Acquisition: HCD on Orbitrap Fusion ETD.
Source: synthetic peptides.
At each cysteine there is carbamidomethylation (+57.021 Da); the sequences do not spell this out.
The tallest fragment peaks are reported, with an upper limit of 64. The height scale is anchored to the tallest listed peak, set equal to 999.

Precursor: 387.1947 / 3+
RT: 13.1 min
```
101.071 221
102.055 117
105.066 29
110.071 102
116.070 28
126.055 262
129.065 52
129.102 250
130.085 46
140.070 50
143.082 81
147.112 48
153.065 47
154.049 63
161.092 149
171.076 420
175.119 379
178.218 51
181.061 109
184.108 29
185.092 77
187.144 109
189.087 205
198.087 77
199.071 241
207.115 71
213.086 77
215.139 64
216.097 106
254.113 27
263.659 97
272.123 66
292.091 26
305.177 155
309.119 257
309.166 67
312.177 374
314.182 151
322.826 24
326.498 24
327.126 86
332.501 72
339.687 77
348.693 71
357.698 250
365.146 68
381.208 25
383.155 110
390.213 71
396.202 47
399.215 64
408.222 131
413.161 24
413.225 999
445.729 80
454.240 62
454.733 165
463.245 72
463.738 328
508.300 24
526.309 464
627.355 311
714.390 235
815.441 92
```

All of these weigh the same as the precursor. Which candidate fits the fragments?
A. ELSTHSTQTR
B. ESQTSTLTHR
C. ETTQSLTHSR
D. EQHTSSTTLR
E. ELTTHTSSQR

Pick B, ESQTSTLTHR.

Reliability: 0.99
Labelled peaks:
175.119,y1+
312.177,y2+
413.225,y3+
207.115,y3++
526.309,y4+
263.659,y4++
627.355,y5+
314.182,y5++
714.390,y6+
357.698,y6++
815.441,y7+
408.222,y7++
396.202,y3-NH3+
508.300,y4-H2O+
305.177,y5-H2O++
348.693,y6-H2O++
399.215,y7-H2O++
463.245,y8-H2O++
463.738,y8-NH3++
199.071,b2-H2O+
327.126,b3-H2O+
102.055,a1+
189.087,a2+
187.144,int(TL-CO)
198.087,int(SQ-H2O)
215.139,int(TL)
216.097,int(SQ)
101.071,immonium Q
110.071,immonium H